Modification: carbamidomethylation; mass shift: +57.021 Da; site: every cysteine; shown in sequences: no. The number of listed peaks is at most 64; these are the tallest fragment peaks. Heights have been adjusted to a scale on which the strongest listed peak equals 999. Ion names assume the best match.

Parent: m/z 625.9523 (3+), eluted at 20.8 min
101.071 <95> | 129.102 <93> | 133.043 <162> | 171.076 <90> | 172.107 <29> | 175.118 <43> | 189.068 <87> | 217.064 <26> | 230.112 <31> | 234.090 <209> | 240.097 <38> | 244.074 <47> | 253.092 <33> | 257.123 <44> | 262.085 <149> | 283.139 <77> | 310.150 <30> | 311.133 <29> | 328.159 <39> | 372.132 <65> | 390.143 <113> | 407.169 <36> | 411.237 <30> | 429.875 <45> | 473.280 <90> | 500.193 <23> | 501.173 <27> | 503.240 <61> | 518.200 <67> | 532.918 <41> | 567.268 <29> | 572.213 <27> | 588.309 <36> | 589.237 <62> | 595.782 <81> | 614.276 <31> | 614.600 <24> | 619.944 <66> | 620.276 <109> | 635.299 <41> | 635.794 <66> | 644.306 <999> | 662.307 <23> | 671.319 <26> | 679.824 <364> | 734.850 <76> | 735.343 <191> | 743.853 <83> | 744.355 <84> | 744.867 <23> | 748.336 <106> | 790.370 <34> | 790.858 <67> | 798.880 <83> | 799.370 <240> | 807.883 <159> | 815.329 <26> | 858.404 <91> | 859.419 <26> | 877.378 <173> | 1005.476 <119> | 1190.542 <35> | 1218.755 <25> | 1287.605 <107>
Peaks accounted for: 175.118 is y_1; 473.280 is y_4; 588.309 is y_5; 748.336 is y_6; 877.378 is y_7; 1005.476 is y_8; 503.240 is y_8++; 567.268 is y_9++; 1190.542 is y_10; 595.782 is y_10++; 1287.605 is y_11; 644.306 is y_11++; 679.824 is y_12++; 743.853 is y_13++; 807.883 is y_14++; 858.404 is y_15++; 262.085 is b_2; 390.143 is b_3; 518.200 is b_4; 589.237 is b_5; 635.299 is y_11-H2O++; 635.794 is y_11-NH3++; 734.850 is y_13-H2O++; 735.343 is y_13-NH3++; 798.880 is y_14-H2O++; 799.370 is y_14-NH3++; 244.074 is b_2-H2O; 372.132 is b_3-H2O; 500.193 is b_4-H2O; 501.173 is b_4-NH3; 572.213 is b_5-NH3; 133.043 is a_1; 234.090 is a_2; 619.944 is precursor-H2O+++; 620.276 is precursor-NH3+++; 230.112 is internal TQ; 257.123 is internal QQ; 283.139 is internal PGQ; 328.159 is internal QQA; 101.071 is imm Q; 744.355 is y_13++ iso1
Call: CTQQAPGQKECDNALR
Confidence: 0.99
Other possibilities: nothing close
Modified residues: only the fixed ones | Calculated monoisotopic mass: 1874.8363 Da | Backbone bonds with an ion: 13 of 15 | Residues whose order the peaks leave open: N13-L15

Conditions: This sample is of Homo sapiens origin. Fragmentation method: HCD.